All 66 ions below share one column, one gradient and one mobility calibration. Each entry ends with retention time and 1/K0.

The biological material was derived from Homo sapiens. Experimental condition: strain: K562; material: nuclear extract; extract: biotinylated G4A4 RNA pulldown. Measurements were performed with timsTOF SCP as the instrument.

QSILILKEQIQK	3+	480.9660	23.2	0.786
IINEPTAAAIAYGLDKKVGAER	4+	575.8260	29.3	0.871
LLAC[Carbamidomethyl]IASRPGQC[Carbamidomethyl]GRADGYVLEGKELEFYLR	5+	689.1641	32.4	0.992
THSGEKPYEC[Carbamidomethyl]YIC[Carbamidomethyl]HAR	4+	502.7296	14.8	0.801
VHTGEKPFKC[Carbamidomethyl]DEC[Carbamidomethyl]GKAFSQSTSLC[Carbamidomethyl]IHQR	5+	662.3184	16.1	0.912
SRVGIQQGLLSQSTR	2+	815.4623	18.9	1.030
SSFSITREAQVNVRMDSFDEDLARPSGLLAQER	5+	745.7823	32.2	0.979
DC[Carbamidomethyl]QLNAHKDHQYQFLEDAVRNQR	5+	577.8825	21.8	0.860
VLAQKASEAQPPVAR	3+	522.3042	12.2	0.858
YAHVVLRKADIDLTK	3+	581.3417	17.7	0.840
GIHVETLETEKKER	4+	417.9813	12.0	0.725
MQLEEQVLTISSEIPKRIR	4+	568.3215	35.0	0.811
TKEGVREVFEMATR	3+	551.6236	22.6	0.822
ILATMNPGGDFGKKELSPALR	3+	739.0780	24.5	0.971
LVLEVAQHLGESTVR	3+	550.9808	27.1	0.822
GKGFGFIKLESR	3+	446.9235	22.0	0.760
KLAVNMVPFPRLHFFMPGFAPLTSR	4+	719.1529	41.1	0.998
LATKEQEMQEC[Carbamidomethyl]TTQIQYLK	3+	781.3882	22.3	0.919
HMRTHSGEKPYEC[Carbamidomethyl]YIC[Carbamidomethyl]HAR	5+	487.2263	12.5	0.830
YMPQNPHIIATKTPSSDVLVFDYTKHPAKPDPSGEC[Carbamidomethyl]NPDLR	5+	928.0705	24.4	1.050
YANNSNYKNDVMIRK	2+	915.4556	13.6	1.073
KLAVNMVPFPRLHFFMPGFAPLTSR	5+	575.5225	40.9	0.910
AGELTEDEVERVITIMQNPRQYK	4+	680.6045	38.3	0.879
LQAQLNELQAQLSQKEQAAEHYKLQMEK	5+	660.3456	30.9	0.833
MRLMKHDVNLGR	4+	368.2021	14.9	0.716
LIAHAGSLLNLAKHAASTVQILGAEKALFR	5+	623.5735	40.6	0.924
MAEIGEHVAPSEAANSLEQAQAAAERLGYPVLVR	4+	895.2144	38.3	1.118
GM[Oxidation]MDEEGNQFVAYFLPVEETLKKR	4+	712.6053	40.8	0.905
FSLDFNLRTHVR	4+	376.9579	26.9	0.709
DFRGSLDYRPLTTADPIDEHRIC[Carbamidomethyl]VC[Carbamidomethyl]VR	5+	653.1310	28.3	0.931
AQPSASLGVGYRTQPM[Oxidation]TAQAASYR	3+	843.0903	18.5	0.964
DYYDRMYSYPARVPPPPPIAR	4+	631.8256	26.7	0.939
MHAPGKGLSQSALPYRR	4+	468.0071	14.4	0.801
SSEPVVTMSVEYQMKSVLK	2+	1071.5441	32.8	1.261
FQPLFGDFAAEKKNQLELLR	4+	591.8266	33.8	0.863
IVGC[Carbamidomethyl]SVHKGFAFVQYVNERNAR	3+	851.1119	23.3	1.074
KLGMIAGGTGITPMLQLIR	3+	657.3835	38.2	0.877
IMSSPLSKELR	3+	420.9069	19.7	0.793
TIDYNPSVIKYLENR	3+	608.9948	31.0	0.907
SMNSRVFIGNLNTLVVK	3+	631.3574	31.8	0.826
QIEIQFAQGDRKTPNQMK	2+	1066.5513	18.7	1.217
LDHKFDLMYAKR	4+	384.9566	18.1	0.708
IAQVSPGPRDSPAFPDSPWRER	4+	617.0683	23.5	0.918
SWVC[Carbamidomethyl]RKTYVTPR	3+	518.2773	14.3	0.829
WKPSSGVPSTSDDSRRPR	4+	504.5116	12.1	0.811
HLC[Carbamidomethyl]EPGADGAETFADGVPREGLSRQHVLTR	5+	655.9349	21.6	0.935
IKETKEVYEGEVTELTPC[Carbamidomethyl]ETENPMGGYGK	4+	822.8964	25.0	0.881
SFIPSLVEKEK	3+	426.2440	24.1	0.740
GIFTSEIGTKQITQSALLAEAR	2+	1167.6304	32.6	1.348
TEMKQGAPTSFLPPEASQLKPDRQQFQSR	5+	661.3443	24.2	0.929
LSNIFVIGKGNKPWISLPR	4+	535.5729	33.1	0.917
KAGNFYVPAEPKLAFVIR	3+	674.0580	30.5	0.962
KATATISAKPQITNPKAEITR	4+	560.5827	14.2	0.894
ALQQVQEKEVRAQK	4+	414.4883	9.8	0.721
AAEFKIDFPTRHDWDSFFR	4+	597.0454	36.4	0.855
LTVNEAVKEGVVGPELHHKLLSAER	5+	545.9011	24.0	0.869
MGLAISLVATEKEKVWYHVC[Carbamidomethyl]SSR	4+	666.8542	30.8	0.979
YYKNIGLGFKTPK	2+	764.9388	19.3	1.040
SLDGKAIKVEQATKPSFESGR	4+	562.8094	16.9	0.906
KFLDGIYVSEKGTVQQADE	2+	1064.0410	25.8	1.185
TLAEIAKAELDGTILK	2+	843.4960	37.3	1.141
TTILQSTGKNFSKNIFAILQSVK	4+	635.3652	42.0	0.860
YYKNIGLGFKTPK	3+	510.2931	19.2	0.849
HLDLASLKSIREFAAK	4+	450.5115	27.5	0.775
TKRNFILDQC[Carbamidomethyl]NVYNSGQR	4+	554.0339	19.1	0.829
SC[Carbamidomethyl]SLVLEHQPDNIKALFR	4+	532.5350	28.8	0.844